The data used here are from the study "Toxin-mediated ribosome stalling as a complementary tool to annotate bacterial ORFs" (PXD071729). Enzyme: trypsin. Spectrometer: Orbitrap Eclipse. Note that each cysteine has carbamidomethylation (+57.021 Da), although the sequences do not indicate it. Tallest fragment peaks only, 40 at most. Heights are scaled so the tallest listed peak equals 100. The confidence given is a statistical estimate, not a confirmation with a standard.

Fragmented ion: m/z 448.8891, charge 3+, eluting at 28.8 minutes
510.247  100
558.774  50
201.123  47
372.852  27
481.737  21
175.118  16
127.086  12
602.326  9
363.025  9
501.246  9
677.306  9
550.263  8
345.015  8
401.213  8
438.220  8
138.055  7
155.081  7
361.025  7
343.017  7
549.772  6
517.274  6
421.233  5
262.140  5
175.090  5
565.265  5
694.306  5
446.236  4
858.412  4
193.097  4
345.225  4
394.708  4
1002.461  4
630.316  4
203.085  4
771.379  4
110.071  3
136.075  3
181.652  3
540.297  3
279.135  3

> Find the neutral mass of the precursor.
Computed: 1343.645 Da. Method: (m/z − 1.00728) × 3.

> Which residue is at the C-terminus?
Arginine, R.

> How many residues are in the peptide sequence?
The peptide has 13 residues.

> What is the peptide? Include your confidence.
DLPGSSGSSRPER, probability 99%

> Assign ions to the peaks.
int PG-CO at 127.09; int PG at 155.08; y1 at 175.12; a2 at 201.12; y11+++ at 372.85; y7++ at 394.71; y3 at 401.21; y8++ at 438.22; y9++ at 481.74; y10-H2O++ at 501.25; y10++ at 510.25; y11-H2O++ at 549.77; y11-NH3++ at 550.26; y11++ at 558.77; y7-NH3 at 771.38; y8-NH3 at 858.41; y10-NH3 at 1002.46